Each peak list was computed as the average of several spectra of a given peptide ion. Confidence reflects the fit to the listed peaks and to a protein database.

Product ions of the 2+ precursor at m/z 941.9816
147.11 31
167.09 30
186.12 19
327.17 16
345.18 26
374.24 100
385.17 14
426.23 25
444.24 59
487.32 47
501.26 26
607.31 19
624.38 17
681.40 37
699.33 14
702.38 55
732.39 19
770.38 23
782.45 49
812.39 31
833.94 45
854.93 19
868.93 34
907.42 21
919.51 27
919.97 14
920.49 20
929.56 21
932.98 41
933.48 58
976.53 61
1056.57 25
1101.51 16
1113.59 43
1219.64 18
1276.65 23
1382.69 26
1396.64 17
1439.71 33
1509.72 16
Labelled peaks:
mz,ion
147.11,y1
374.24,y4
487.32,y5
624.38,y6
681.40,y7
782.45,y8
976.53,y9
1113.59,y10
1276.65,y11
1439.71,y12
833.94,y14(2+)
345.18,b3
444.24,b4
607.31,b5
907.42,b7
1101.51,b8
1396.64,b11
1509.72,b12
812.39,b14(2+)
868.93,b15(2+)
327.17,b3-H2O
426.23,b4-H2O
932.98,p-H2O(2+)
933.48,p-H2O(2+) isotope
Match: TDKVYYHH[Carbamidomethyl]TGHIGGIK
How sure: fairly high
Could also be: TDKVYYH[Carbamidomethyl]HTGHIGGIK [very low]
The doubt is over which residue is modified.
Theoretical neutral mass: 1881.9486 Da | Matched intensity: 70% | Bond coverage: 13 of 15 | Source protein: Large ribosomal subunit protein uL13 (rplM, P0AA10) | Stretches of unproven order: T1-D2

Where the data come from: Derived from Escherichia coli. Ion dissociation was performed by HCD.